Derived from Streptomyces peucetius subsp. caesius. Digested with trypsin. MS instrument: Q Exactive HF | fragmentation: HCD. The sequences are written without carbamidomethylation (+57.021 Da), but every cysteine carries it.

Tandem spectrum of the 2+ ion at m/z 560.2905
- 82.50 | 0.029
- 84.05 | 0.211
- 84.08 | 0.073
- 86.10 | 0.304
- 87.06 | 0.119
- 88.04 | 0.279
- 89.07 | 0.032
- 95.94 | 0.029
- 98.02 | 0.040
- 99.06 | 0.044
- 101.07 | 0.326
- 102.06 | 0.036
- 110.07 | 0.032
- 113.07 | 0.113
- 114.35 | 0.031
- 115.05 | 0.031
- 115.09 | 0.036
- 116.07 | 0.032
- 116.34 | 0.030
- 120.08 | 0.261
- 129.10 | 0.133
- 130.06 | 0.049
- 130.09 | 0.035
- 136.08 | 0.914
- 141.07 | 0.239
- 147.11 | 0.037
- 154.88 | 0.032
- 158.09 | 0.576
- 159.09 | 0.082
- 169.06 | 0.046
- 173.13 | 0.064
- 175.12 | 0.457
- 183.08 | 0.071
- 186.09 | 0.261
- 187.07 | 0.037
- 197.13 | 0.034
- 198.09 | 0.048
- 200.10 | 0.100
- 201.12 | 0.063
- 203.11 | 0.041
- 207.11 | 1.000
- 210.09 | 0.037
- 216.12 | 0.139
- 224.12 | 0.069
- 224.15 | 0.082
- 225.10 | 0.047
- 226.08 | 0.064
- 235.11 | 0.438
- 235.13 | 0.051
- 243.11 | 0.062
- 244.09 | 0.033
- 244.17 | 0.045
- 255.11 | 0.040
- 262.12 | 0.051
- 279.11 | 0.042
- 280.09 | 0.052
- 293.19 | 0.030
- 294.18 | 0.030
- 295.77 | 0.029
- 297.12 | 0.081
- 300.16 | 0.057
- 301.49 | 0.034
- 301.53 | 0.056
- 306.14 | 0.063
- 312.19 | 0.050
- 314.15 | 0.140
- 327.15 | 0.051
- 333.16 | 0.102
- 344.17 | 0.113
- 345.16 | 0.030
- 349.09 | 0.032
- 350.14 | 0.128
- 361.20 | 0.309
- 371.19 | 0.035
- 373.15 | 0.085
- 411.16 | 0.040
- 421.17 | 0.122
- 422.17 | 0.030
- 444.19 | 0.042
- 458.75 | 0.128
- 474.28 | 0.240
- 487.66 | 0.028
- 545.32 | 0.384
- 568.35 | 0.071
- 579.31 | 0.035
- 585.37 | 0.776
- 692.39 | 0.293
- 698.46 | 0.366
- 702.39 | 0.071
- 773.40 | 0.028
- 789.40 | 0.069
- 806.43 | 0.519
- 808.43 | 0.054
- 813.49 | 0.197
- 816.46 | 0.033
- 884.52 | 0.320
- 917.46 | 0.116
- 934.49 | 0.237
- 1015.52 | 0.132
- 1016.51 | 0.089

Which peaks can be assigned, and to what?
  175.12 y1
  361.20 y2
  474.28 y3
  545.32 y4
  692.39 y5
  806.43 y6
  934.49 y7
  186.09 b2
  314.15 b3
  344.17 y2-NH3
  789.40 y6-NH3
  917.46 y7-NH3
  169.06 b2-NH3
  297.12 b3-NH3
  411.16 b4-NH3
  87.06 a1
  158.09 a2
  333.16 int. NFA
  84.05 immonium Q-NH3
  86.10 immonium L/I
  101.07 immonium Q
  120.08 immonium F
  159.09 immonium W

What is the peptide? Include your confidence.
NAQNFALWR
Reliability: near certain

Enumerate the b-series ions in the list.
b2 and b3.

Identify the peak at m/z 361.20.
The peak at m/z 361.20 belongs to y2, i.e. the last 2 residues (WR), charge 1+.